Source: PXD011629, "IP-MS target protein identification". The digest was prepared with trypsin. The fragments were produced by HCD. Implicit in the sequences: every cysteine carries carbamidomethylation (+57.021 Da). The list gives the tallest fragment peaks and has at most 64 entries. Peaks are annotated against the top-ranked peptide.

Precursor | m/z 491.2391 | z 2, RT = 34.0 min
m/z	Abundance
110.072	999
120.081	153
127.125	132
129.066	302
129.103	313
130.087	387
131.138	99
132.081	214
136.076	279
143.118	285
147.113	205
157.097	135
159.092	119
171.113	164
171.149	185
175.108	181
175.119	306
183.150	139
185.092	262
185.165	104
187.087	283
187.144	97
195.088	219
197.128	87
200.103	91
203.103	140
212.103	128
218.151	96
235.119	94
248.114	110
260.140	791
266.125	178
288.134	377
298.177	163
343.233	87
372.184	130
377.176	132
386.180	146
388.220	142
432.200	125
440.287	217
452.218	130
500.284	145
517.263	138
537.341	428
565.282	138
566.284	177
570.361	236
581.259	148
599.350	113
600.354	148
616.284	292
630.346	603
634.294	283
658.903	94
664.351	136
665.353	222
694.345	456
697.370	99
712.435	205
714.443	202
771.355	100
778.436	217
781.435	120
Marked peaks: 129.103 y1-H2O, 130.087 y1-NH3, 147.113 y1, 159.092 immonium W, 218.151 y2, 260.140 a2, 288.134 b2, 388.220 y4-CH4SO, 432.200 y7-NH3²⁺, 452.218 y4, 517.263 y5-CH4SO, 581.259 y5, 630.346 y6-CH4SO, 694.345 y6
Hits:
1. TWLESM[Oxidation]AK (firm)
Chemical formula: C43H68N10O14S
Calculated mass: 980.4637 Da
Precursor mass error: -0.1 ppm
Matched intensity: 30%
Neutral mass: 980.464 Da
Order not fixed by the main ion series: T1-W2, S5-M6